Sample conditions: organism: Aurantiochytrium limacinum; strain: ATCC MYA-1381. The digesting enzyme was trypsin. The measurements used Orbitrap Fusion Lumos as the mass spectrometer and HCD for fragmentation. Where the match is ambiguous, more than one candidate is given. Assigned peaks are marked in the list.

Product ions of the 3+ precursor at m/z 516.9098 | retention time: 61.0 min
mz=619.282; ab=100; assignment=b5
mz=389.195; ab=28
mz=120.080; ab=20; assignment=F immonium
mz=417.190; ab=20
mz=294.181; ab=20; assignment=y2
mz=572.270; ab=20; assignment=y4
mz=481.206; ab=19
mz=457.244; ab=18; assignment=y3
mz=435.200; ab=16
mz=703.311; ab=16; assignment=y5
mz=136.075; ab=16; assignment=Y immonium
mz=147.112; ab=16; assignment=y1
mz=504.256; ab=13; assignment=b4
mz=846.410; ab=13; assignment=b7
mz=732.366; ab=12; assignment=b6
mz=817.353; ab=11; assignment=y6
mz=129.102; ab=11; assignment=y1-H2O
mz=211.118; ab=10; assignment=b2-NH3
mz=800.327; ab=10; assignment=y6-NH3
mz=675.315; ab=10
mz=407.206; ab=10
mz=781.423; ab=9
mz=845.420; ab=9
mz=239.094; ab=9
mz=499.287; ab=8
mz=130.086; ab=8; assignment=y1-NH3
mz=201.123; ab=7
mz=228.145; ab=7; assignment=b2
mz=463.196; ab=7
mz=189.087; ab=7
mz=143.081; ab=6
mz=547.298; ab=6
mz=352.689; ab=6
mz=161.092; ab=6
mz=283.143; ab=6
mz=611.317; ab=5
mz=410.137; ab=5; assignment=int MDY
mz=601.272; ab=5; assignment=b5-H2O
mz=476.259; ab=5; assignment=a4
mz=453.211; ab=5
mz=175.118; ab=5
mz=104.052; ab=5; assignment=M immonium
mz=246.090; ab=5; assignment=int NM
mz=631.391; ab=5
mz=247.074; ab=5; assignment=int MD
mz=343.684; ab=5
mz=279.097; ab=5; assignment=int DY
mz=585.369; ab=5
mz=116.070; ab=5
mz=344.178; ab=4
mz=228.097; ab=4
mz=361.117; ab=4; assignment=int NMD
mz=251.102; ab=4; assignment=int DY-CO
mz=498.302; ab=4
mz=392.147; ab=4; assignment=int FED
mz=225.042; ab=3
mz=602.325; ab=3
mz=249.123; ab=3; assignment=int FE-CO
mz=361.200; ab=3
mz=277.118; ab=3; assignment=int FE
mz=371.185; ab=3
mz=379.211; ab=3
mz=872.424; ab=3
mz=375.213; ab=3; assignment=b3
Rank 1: ARFEDLNMDYFK
Conf.: confident, 99%
PTMs: none
Formula: C70H101N17O21S
Error: -0.2 ppm
Cleavages seen: 10 of 11
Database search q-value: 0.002
Observed mass: 1547.708 Da